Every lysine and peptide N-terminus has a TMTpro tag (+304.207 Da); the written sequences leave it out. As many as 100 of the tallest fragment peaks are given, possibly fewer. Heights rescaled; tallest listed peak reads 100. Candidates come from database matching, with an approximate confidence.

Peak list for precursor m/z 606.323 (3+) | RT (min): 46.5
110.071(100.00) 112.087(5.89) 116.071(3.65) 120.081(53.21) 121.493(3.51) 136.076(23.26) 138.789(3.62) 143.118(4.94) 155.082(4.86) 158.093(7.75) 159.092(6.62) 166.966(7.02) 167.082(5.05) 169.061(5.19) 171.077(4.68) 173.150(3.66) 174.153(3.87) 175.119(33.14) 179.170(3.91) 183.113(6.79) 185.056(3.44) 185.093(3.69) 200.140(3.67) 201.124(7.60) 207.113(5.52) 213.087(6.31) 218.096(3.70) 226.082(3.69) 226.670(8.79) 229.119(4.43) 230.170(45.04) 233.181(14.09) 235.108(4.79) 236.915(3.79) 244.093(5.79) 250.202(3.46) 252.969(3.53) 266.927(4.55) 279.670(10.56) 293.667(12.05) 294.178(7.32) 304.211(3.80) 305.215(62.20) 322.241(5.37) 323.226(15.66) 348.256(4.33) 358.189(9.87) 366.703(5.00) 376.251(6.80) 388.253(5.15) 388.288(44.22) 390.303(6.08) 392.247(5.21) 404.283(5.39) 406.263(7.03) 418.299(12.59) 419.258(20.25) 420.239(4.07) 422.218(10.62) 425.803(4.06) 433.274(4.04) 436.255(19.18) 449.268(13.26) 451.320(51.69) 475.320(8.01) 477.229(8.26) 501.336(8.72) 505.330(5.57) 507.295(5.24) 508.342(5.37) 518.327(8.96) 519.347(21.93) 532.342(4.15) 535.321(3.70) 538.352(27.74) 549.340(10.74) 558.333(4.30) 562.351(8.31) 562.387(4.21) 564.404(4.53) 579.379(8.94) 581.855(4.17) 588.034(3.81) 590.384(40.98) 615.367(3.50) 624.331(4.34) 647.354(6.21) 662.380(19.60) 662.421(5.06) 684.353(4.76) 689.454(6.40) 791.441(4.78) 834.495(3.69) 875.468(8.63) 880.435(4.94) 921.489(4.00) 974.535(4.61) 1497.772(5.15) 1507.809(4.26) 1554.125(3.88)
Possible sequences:
- SGHEQVVEMLLDR (0.99)
Mods: only the fixed ones
Matched intensity: 26%
Bonds covered: 8 of 12
Neutral mass: 1815.947 Da
Residues the ladder does not order: V7-E8, M9-D12
Interpreted peaks:
Imm-H: 110.071
whole tag: 305.215
y1: 175.119
b2: 449.268
b3++: 293.667
b5++: 422.218
b4++: 358.189
y7: 875.468
y1-NH3: 158.093
y5: 647.354
Imm-R-NH3: 112.087
b1: 392.247
y8: 974.535
a3: 558.333

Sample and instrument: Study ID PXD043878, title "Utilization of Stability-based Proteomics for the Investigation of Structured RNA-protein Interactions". Organism: Homo sapiens. Experimental condition: strain: LNCaP; material: nuclear lysate. Peptides were generated by digestion with trypsin. Setup: Orbitrap Exploris 480, HCD.